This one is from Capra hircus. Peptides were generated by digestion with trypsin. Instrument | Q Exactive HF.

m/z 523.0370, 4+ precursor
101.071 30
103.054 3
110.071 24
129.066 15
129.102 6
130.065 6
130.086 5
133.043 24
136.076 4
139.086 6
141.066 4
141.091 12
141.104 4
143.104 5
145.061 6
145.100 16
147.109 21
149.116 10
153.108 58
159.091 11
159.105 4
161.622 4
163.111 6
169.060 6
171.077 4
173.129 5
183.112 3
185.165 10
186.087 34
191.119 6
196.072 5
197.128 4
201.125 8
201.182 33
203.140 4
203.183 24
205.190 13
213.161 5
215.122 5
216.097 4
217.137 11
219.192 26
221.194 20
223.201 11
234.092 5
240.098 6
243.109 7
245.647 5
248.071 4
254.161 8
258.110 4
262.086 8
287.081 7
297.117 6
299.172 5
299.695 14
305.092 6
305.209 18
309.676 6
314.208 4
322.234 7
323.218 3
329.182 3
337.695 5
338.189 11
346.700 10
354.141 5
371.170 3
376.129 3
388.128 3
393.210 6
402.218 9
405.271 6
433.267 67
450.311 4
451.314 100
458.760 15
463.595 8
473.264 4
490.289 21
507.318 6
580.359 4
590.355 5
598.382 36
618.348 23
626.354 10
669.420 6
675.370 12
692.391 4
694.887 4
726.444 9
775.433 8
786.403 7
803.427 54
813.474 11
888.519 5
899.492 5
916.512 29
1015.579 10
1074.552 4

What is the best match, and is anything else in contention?
[iTRAQ8plex]-QGQGQLVTC[Carbamidomethyl]SGAFK[iTRAQ8plex], 99%

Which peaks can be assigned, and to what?
451.31 y1
433.27 b1
803.43 b5
598.38 y2
101.07 imm(Q)
916.51 b6
133.04 imm(C(cam))
618.35 b3
490.29 b2
305.21 whole tag
299.70 y2++
675.37 b4
813.47 y5
1015.58 b7
726.44 y4
775.43 a5
287.08 C[Carbamidomethyl]SG-H2O internal
243.11 GQG internal
786.40 b5-NH3
669.42 y3
305.09 C[Carbamidomethyl]SG internal
405.27 a1
299.17 GQL internal
899.49 b6-NH3
888.52 a6
590.36 a3
314.21 LVT internal
473.26 b2-NH3
216.10 SGA internal
1074.55 y7
376.13 C[Carbamidomethyl]SGA internal

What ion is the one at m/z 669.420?
You are looking at y3 at m/z 669.420, which corresponds to the last 3 residues (AFK), charge 1+.